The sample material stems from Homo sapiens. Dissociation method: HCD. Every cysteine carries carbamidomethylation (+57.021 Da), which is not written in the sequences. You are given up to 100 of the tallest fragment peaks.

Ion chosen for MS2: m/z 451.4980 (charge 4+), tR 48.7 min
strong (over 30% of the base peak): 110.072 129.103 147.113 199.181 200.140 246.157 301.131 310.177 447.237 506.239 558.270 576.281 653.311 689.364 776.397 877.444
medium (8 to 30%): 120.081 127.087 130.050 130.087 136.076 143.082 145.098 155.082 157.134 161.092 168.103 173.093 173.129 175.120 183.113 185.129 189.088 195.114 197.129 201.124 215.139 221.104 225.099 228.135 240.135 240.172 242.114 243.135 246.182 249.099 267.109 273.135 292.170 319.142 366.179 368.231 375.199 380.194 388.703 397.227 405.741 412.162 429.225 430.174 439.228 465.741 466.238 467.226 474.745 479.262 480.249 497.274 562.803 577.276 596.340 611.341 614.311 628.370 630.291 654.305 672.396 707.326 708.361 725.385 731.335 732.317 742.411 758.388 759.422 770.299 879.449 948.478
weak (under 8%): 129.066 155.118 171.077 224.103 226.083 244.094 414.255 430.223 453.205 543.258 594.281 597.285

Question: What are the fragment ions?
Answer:
H immonium	110.072
b2++	129.103
y1-NH3	130.087
Y immonium	136.076
internal-AT-CO	145.098
y1	147.113
internal-AT-H2O	155.082
internal-LA-CO	157.134
internal-TS-CO	161.092
internal-TS-H2O	171.077
internal-AT	173.093
internal-SL-CO	173.129
internal-SL-H2O	183.113
internal-LA	185.129
internal-TS	189.088
internal-NL-CO	200.140
internal-SL	201.124
internal-EL-CO	215.139
internal-EN-H2O	226.083
internal-NL	228.135
b2-NH3	240.172
internal-EL	243.135
internal-EN	244.094
internal-EH-H2O	249.099
internal-EH	267.109
internal-HY-CO	273.135
y2-H2O	292.170
internal-HY	301.131
y2	310.177
b3-H2O	368.231
internal-LEH	380.194
y6++	388.703
internal-EHY-H2O	412.162
y3-H2O	429.225
internal-EHY	430.174
y7-H2O++	430.223
y7++	439.228
y3	447.237
y8-H2O++	465.741
y8-H2O++ iso1	466.238
internal-SLEH	467.226
y8++	474.745
internal-LEHY	543.258
y4-H2O	558.270
y4	576.281
b5-NH3	611.341
b5	628.370
y5	689.364
b6-NH3	725.385
b6	742.411
y6-H2O	758.388
y6	776.397
y7	877.444
y8	948.478

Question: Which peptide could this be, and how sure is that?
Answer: KKELENLATSLEHYK - 99%

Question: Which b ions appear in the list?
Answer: b2, b5 and b6.

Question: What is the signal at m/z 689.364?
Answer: The peak at m/z 689.364 comes from y5, that is, the last 5 residues (LEHYK), charge 1+.

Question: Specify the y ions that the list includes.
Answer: y1, y2, y3, y4, y5, y6, y7 and y8.

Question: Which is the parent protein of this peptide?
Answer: KIF-binding protein (KIFBP, Q96EK5), residues 563 to 577.